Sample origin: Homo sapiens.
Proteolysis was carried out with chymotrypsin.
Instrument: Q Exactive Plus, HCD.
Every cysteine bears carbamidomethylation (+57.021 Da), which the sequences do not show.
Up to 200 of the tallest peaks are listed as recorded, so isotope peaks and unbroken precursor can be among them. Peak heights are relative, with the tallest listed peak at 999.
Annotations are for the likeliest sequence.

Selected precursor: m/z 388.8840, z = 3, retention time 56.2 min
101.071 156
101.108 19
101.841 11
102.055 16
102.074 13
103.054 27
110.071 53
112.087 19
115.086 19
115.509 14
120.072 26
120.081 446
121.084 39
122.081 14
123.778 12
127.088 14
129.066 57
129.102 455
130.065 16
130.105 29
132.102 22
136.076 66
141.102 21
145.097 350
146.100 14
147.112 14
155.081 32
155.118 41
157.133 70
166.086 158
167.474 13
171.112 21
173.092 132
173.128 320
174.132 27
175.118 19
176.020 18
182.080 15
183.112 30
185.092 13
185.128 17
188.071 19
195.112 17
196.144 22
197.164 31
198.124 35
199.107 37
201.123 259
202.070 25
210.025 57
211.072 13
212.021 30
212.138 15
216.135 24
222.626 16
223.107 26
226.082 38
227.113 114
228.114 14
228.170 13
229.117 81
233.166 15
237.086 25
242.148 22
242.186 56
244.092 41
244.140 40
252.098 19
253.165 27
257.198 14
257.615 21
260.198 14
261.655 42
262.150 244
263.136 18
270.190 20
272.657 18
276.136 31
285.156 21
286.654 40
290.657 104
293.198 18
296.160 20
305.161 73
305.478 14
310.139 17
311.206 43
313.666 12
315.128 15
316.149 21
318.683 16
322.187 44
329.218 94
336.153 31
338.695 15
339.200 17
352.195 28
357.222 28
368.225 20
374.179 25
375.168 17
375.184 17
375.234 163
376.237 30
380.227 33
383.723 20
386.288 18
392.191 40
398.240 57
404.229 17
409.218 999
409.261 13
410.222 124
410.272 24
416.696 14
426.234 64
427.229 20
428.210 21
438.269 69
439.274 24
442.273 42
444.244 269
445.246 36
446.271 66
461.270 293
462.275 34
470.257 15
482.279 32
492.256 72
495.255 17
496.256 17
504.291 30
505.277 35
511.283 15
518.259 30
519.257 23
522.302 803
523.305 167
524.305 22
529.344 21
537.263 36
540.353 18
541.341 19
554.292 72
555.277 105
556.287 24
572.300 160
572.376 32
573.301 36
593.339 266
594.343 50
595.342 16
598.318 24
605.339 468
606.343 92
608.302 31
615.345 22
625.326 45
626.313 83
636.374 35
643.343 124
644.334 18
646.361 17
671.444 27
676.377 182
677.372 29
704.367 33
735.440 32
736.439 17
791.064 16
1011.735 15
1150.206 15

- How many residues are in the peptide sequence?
  Its length is 10 residues.

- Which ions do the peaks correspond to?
  y1 +F = 166.086; y2 +R = 322.187; y3 +S = 409.218; y4 +I = 522.302; y4++ = 261.655; y5 +A = 593.339; b2 +KS = 216.135; b3 +L = 329.218; b4 +D = 444.244; b4++ = 222.626; b5 +Q = 572.300; b5++ = 286.654; b6 +A = 643.343; y2-NH3 = 305.161; y3-NH3 = 392.191; y4-H2O = 504.291; y4-NH3 = 505.277; y6-NH3 = 704.367; y6-H2O++ = 352.195; b2-H2O = 198.124; b2-NH3 = 199.107; b3-H2O = 311.206; b4-H2O = 426.234; b5-H2O = 554.292; b5-NH3 = 555.277; b6-H2O = 625.326; b6-NH3 = 626.313; a1 = 101.108; a6 = 615.345; int AI-CO = 157.133; int SL-CO = 173.128; int SL-H2O = 183.112; int AI = 185.128; int SL = 201.123; int LD = 229.117; int DQ = 244.092; int SR = 244.140; int DQA = 315.128; int SLD = 316.149; int ISR = 357.222; int LDQA = 428.210; Imm-Q = 101.071; Imm-R-NH3 = 112.087; Imm-F = 120.081; Imm-F 13C = 121.084; int SL-CO 13C = 174.132; y3 13C = 410.222; b4 13C = 445.246; y4 13C = 523.305; y4 13C2 = 524.305; b5 13C = 573.301; y5 13C = 594.343; y5 13C2 = 595.342

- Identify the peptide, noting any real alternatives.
  KSLDQAISRF, probability 99%

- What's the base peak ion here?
  The peak at m/z 409.218 is the ion y3, which here means the last 3 residues (SRF), charge 1+.

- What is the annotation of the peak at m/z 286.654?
  m/z 286.654 is b5++: the first 5 residues (KSLDQ), charge 2+.

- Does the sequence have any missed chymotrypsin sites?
  1 missed, following L3.

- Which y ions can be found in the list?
  y1, y2, y3, y4 and y5.